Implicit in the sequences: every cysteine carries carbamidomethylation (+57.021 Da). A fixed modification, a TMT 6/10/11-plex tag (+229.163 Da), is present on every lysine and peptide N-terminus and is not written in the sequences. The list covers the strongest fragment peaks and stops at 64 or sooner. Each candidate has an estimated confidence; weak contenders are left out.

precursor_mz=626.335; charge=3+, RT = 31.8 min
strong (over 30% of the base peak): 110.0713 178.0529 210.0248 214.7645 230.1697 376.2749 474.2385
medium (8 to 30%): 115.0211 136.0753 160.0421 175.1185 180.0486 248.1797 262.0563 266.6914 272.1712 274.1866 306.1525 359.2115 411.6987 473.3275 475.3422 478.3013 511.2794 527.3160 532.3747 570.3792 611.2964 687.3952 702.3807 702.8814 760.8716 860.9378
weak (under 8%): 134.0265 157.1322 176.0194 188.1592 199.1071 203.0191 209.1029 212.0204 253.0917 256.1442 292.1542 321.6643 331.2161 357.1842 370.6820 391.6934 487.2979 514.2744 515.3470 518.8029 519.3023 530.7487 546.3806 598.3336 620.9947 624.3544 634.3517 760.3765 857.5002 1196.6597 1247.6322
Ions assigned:
110.0713  immonium H
136.0753  immonium Y
230.1697  intact tag
266.6914  y2++
306.1525  b3++
331.2161  a1
359.2115  b1
376.2749  y1
411.6987  b6-H2O++
474.2385  b2
515.3470  y2-NH3
519.3023  y7++
530.7487  b8++
532.3747  y2
598.3336  y9++
611.2964  b3
687.3952  y4-NH3
702.3807  y11++
702.8814  y11++ iso1
857.5002  y6-NH3
What it could be:
* EDHAGTYGLGDRK | 0.99
Mods: only the fixed ones | Share of listed intensity explained: 40% | Cleavages seen: 8 of 12 | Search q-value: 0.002 | From protein: Microtubule-associated protein tau (MAPT, P10636) | Observed mass: 1875.983 Da | Residues whose order the peaks leave open: G5-T6, Y7-G8, L9-D11

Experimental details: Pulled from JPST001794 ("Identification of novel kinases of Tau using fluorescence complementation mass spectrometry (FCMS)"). The sample derives from Homo sapiens. The study looks for new protein kinases that phosphorylate Tau, using fluorescence complementation mass spectrometry (FCMS) with Tau and kinase fluorescent fragment libraries. Candidate kinases were then tested by in vitro phosphorylation of Tau, with LC-MS/MS used to map the phosphosites. Recorded for this sample: treatment: in vitro phosphorylation by ZAP70. Proteins were subjected to digestion with trypsin.